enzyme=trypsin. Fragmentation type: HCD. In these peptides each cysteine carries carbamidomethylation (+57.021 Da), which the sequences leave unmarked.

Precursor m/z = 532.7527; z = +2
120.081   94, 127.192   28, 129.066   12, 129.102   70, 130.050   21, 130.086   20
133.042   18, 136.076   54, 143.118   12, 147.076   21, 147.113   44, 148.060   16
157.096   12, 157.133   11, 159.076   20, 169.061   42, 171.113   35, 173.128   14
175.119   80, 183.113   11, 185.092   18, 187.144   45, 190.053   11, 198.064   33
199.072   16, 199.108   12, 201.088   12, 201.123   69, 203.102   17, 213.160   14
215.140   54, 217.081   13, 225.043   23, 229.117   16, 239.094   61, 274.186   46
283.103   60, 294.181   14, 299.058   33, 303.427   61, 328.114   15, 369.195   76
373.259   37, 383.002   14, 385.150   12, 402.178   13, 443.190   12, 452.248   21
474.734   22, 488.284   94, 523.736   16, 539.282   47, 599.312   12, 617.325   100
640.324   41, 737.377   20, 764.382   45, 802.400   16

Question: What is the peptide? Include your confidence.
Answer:
#1 EGNFEDVVR [near certain]

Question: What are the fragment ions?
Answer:
175.12	y1 +R
274.19	y2 +V
373.26	y3 +V
488.28	y4 +D
617.33	y5 +E
764.38	y6 +F
599.31	y5-H2O
169.06	b2-H2O
283.10	b3-H2O
159.08	a2
120.08	imm. F

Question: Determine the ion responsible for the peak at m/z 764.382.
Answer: The annotation at m/z 764.382 is y6, which stands for the last 6 residues (FEDVVR), charge 1+.

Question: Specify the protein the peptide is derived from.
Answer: Clathrin heavy chain (CLTC, A0A2B4RPA9), residues 1056 to 1064.

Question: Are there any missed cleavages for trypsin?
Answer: Zero.